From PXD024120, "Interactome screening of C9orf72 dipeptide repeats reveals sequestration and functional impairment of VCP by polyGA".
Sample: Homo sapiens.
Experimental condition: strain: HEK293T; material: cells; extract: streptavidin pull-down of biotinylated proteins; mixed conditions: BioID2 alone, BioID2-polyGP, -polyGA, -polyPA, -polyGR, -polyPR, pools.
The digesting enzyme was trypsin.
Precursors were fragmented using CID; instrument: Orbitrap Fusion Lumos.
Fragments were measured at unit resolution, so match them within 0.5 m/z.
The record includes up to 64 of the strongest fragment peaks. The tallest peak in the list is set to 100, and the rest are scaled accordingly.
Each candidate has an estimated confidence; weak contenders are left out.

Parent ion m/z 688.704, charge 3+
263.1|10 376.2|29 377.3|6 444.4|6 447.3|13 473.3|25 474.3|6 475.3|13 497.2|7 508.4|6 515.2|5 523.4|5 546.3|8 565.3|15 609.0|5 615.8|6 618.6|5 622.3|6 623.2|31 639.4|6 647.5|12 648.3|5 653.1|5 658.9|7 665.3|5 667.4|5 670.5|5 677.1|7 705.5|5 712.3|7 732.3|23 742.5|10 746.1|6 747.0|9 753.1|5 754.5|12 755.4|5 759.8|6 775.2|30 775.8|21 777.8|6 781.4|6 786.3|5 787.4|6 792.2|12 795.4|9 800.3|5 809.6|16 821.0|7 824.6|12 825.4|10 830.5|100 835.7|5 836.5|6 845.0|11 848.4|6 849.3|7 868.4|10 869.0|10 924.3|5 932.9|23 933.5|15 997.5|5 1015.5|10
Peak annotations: y1 +K[+229.1629] at 376.2, y2 +V at 475.3, y8^2+ at 609.0, y10^2+ +IY at 747.0, y11^2+ +G at 775.2, y13^2+ +SV at 869.0, y14^2+ +E at 932.9, b5 at 515.2, b8 +GIY at 848.4, b14^2+ at 795.4, b15^2+ +V at 845.0, b7-H2O at 667.4, b8-H2O at 830.5, y1 isotope at 377.3
First choice: AQESVGIYEVTHQFVK[+229.1629]
Match probability: 99%
Mods: a TMT 6/10/11-plex tag on K16 | Formula: C91[13C]4H147N22[15N]O28 | Monoisotopic mass: 2063.0890 Da | Observed mass: 2063.090 Da | Residues whose order the peaks leave open: A1-Q2, S4-V5, I7-Y8, E9-F14